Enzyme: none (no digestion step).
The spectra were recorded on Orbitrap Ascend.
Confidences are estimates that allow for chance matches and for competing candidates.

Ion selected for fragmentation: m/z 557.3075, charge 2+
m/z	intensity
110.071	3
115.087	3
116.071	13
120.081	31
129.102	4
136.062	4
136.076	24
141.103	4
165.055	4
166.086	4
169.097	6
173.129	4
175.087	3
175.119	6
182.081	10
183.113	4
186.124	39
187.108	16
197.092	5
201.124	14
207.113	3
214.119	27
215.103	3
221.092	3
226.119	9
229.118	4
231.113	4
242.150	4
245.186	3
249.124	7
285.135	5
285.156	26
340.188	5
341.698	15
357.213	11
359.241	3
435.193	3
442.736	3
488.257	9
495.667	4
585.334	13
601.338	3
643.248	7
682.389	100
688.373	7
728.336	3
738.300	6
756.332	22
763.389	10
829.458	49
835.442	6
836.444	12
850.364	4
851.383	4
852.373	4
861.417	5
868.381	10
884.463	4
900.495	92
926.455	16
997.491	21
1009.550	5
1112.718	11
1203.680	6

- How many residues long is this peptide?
  10 residues.

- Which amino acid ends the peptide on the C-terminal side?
  That is arginine (R).

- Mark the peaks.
  F immonium: 120.08
y1: 175.12
a2: 186.12
b2-NH3: 197.09
b2: 214.12
b3: 285.16
y6++: 341.70
y3: 359.24
y5: 585.33
y6: 682.39
y7: 829.46
y8: 900.50

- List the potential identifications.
  NVAFPPEALR
Match confidence: high

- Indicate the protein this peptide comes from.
  Patatin-like phospholipase domain-containing protein 2 (PNPLA2, Q96AD5), residues 451 to 460.

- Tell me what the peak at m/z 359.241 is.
  What appears at m/z 359.241 is y3, namely the last 3 residues (ALR), charge 1+.